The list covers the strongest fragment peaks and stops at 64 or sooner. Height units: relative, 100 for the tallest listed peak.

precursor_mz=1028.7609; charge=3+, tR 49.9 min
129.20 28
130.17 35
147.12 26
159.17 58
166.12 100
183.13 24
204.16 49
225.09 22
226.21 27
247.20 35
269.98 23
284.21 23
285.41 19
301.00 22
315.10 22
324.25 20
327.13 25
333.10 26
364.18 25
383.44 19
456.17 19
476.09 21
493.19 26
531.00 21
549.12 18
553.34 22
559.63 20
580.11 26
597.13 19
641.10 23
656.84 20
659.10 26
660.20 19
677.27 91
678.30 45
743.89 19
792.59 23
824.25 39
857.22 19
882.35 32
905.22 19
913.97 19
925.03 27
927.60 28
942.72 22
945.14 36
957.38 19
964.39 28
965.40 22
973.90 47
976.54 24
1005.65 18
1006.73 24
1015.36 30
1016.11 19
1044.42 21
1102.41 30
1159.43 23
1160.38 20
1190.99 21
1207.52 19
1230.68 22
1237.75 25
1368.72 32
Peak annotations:
* 147.12 = y1
* 204.16 = y2
* 333.10 = y3
* 493.19 = y4
* 677.27 = y6
* 824.25 = y7
* 1044.42 = y9
* 1159.43 = y10
* 957.38 = y16++
* 1102.41 = b18++
* 315.10 = y3-H2O
* 247.20 = b2 or y4++
* 580.11 = y5 or y10++
* 159.17 = immonium W
* 678.30 = y6 isotope
* 1160.38 = y10 isotope
Interpretation: VM(ox)WNTAVHSEFM(ox)HDHADYGFPSC(cam)EGK - 0.98
PTMs: oxidation on M2, oxidation on M12 and carbamidomethylation on C23 | Formula: C134H186N36O43S3 | Theoretical neutral mass: 3083.2637 Da | Explained intensity: 31% | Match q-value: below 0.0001 | Measured neutral mass: 3083.261 Da

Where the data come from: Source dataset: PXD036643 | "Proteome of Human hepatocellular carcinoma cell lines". The sample analysed here came from Homo sapiens. Sample details: run type: fraction series; strain: HCCLM3; material: cultured cells; health: hepatocellular carcinoma; medium: DMEM with 10% fetal bovine serum; extract: whole-cell lysate tryptic peptides, high-pH reversed-phase fractionated; fraction: 5. Digestion enzyme: trypsin. Mass spectrometer: Q Exactive HF. Fragmentation method: HCD. Fragments were measured at unit resolution, so match them within 0.5 m/z.